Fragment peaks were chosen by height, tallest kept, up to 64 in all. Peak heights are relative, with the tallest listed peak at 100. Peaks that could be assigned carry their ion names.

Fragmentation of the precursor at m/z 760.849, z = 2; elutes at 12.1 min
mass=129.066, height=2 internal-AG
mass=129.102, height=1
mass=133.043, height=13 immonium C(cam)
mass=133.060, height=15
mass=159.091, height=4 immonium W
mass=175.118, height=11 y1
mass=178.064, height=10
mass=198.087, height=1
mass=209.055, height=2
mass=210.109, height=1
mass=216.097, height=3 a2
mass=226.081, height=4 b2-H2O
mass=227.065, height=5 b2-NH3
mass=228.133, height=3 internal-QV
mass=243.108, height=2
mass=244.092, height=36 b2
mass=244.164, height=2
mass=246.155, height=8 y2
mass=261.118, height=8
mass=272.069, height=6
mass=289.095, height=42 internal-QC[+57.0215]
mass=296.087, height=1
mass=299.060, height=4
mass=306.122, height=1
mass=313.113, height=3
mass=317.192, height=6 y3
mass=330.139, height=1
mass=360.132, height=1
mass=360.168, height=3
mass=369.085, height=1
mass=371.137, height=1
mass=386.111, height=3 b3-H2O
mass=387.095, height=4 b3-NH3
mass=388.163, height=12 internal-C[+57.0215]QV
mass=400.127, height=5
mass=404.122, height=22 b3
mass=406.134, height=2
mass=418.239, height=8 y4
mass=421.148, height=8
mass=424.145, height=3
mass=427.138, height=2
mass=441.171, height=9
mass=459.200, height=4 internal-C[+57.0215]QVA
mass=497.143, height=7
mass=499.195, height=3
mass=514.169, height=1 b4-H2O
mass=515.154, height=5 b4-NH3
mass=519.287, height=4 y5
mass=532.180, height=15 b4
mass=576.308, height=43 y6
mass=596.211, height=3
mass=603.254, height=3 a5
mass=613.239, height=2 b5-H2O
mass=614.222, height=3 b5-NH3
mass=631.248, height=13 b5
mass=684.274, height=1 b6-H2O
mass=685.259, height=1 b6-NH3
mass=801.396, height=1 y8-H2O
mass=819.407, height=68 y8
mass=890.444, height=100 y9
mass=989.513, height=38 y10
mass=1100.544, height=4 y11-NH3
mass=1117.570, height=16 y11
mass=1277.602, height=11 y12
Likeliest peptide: DQC[+57.0215]QVAGWGTTAAR, confident
PTMs: carbamidomethylation on C3; Calculated mass: 1519.6838 Da; Source protein: Kallikrein-10 (KLK10, O43240); Organism: Homo sapiens; Observed mass: 1519.683 Da; Order not shown by the fragments: D1-Q2, G7-W8

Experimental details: The sample is from Homo sapiens. Fragment ions were generated by HCD.